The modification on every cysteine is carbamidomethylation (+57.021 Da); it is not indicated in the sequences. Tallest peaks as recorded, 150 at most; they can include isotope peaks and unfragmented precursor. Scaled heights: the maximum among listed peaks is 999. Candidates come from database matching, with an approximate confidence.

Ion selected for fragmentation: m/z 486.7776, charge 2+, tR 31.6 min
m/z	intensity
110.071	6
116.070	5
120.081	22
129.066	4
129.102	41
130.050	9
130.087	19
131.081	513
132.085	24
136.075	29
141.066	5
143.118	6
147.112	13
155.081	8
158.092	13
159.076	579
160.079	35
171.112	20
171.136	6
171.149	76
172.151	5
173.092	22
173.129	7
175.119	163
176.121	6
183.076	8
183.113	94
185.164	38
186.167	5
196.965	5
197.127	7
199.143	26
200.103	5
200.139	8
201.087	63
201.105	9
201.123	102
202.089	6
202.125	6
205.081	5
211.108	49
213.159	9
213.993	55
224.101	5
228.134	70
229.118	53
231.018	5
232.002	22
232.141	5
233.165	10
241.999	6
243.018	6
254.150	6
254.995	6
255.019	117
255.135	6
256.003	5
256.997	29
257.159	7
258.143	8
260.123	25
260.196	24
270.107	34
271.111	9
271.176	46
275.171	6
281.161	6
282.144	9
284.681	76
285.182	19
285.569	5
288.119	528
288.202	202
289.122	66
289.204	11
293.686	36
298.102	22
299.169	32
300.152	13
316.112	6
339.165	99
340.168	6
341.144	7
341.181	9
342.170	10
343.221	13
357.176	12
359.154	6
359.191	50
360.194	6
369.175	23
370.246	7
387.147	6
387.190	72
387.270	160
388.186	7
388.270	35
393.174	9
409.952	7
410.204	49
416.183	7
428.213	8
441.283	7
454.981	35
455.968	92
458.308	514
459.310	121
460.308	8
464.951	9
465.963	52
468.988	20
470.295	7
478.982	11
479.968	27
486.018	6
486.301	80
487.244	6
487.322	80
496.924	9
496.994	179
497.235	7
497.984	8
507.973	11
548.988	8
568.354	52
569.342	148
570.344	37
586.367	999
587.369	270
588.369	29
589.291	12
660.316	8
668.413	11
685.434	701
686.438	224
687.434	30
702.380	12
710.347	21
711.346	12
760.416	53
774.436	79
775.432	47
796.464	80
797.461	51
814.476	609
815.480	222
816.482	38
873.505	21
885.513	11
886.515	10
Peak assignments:
175.12  y1
288.20  y2
387.27  y3
458.31  y4
586.37  y5
293.69  y5++
685.43  y6
343.22  y6++
814.48  y7
885.51  y8
159.08  b2
288.12  b3
387.19  b4
158.09  y1-NH3
271.18  y2-NH3
370.25  y3-NH3
441.28  y4-NH3
569.34  y5-NH3
668.41  y6-NH3
796.46  y7-H2O
141.07  b2-H2O
270.11  b3-H2O
369.18  b4-H2O
497.24  b5-H2O
131.08  a2
260.12  a3
359.19  a4
143.12  int. AV-CO
171.11  int. AV
173.09  int. AE-CO
183.08  int. AE-H2O
185.16  int. VL-CO
200.10  int. QA
200.14  int. VQ-CO
201.09  int. AE
201.12  int. EV-CO
211.11  int. EV-H2O
213.16  int. VL
228.13  int. VQ
229.12  int. EV
282.14  int. AEV-H2O
299.17  int. VQA
300.15  int. AEV
339.17  int. EVQ-H2O
357.18  int. EVQ
428.21  int. AEVQ
132.09  a2 13C
160.08  b2 13C
176.12  y1 13C
186.17  int. VL-CO 13C
202.09  int. AE 13C
202.13  int. EV-CO 13C
271.11  b3-H2O 13C
289.12  b3 13C
289.20  y2 13C
340.17  int. EVQ-H2O 13C
360.19  a4 13C
388.27  y3 13C
459.31  y4 13C
570.34  y5-NH3 13C
587.37  y5 13C
588.37  y5 13C2
686.44  y6 13C
797.46  y7-H2O 13C
815.48  y7 13C
816.48  y7 13C2
886.52  y8 13C
Candidate sequences:
1. SAEVQAVLR [near certain]
PTMs: none
Calculated mass: 971.5400 Da
Matched intensity: 79%
Bonds covered: 8 of 8
Taxon: Homo sapiens
Measured neutral mass: 971.541 Da
Residues whose order the peaks leave open: none

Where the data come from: Sample organism: Homo sapiens. The spectra were recorded with HCD fragmentation.